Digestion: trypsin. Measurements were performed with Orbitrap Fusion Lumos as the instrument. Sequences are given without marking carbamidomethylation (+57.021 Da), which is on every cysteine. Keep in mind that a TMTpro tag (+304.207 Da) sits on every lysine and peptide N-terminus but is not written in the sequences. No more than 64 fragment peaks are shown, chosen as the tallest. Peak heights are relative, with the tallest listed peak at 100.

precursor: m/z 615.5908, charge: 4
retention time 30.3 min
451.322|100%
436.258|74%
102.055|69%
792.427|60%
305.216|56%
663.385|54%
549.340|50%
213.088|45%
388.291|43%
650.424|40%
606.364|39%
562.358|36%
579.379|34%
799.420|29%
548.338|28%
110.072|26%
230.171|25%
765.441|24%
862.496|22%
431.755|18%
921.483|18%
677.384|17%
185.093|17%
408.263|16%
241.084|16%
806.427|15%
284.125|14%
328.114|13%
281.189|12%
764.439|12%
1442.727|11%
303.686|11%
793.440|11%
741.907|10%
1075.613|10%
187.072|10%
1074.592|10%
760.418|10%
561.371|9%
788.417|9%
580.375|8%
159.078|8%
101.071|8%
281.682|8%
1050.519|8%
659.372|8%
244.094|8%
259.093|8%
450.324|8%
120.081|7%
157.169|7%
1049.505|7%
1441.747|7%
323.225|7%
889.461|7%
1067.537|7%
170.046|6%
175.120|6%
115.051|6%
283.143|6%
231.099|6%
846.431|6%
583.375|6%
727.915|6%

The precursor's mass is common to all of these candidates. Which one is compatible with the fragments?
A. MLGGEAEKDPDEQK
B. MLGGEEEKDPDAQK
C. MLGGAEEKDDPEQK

B - MLGGEEEKDPDAQK.

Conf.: high
Annotated peaks:
ion	m/z
y1	451.32
y2	579.38
y3	650.42
y4	765.44
y5	862.50
y5²⁺	431.76
b1	436.26
b2	549.34
b3	606.36
b4	663.39
b5	792.43
b6	921.48
b7	1050.52
b8²⁺	741.91
b9²⁺	799.42
y2-H2O	561.37
y2-NH3	562.36
y2-NH3²⁺	281.68
a1	408.26
internal GG	115.05
internal GE-CO	159.08
internal DP-CO	185.09
internal GE	187.07
internal DP	213.09
internal EE-CO	231.10
internal EE-H2O	241.08
internal GGE	244.09
internal EE	259.09
internal PDA	284.13
internal DPD	328.11
internal KD	548.34
internal EKD-H2O	659.37
internal EKD	677.38
internal KDPD	760.42
internal EEKD	806.43
immonium Q	101.07
immonium E	102.06
cleaved tag	305.22